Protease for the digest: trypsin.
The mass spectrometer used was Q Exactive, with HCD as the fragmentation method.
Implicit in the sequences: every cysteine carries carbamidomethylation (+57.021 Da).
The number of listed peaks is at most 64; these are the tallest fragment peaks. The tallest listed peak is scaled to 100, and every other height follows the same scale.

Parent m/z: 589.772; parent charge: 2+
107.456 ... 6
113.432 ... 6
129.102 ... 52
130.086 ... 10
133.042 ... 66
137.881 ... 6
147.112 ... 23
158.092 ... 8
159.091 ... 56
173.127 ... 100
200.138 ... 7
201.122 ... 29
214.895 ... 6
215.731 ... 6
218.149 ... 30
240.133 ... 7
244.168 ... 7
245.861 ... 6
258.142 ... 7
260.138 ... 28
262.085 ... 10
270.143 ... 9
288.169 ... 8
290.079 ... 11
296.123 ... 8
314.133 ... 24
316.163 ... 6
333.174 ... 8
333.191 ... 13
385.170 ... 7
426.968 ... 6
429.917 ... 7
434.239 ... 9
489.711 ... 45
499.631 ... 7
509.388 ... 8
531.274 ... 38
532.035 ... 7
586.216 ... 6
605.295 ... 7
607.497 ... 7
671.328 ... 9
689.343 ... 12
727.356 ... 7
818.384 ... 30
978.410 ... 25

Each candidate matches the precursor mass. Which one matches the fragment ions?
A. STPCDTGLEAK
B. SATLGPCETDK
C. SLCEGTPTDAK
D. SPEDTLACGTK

Option C. In terms of matched b and y ions, the counts are 2 for A, 1 for B, 9 for C and 2 for D.

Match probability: 0.99
Matched peaks: 147.112 [y1 +K], 218.149 [y2 +A], 333.174 [y3 +D], 531.274 [y5 +PT], 689.343 [y7 +GT], 818.384 [y8 +E], 978.410 [y9 +C], 489.711 [y9²⁺], 201.122 [b2 +SL], 129.102 [y1-H2O], 130.086 [y1-NH3], 200.138 [y2-H2O], 671.328 [y7-H2O], 173.127 [a2], 262.085 [internal CE-CO], 290.079 [internal CE], 296.123 [internal PTD-H2O], 314.133 [internal PTD], 385.170 [internal EGTP], 133.042 [immonium C(cam)]